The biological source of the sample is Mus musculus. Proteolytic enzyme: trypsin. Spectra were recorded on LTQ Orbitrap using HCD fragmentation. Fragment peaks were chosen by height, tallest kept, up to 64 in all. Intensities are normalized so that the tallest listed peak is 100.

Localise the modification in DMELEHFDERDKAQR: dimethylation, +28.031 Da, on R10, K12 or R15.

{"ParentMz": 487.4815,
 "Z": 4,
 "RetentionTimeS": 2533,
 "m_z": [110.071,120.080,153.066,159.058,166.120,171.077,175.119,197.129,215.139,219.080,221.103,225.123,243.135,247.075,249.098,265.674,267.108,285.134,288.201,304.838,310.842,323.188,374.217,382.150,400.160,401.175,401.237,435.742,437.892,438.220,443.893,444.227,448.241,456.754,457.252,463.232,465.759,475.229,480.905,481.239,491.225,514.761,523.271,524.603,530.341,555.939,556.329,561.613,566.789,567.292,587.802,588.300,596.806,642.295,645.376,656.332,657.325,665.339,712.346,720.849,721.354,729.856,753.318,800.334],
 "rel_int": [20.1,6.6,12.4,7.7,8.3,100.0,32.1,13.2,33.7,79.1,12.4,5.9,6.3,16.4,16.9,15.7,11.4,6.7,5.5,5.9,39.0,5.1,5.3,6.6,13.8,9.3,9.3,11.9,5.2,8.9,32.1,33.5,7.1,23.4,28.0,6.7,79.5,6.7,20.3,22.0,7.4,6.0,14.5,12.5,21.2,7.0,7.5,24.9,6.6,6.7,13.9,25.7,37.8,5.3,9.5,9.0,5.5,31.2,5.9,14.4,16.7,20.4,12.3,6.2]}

K12 is the site: DMELEHFDERDK(+28.03)AQR. On the basis of y4++ at 265.674, y5++ at 323.188 and y4+ at 530.341, the site that fits is K12, not R10. With the modification on K12 there is a fit to y1+ at 175.119 and y3+ at 374.217; with it on R15 there is not.

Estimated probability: 90%
Peaks accounted for: immonium H 110.071 | immonium F 120.080 | y1+ 175.119 | internal EL-CO 215.139 | a2+ 219.080 | internal EL-H2O 225.123 | internal EL 243.135 | b2+ 247.075 | internal EH-H2O 249.098 | y4++ 265.674 | internal EH 267.108 | internal HF 285.134 | y7+++ 310.842 | y5++ 323.188 | y3+ 374.217 | internal HFD 400.160 | internal DER 401.175 | y6++ 401.237 | y10+++ 443.893 | y10+++ M+1 444.227 | y7-H2O++ 456.754 | y7++ 465.759 | y8-NH3++ 514.761 | y8++ 523.271 | y12+++ 524.603 | y4+ 530.341 | y9-H2O++ 587.802 | y9-NH3++ 588.300 | y9++ 596.806 | y10-H2O++ 656.332 | y10++ 665.339 | y11-H2O++ 720.849 | y11-H2O++ M+1 721.354 | y11++ 729.856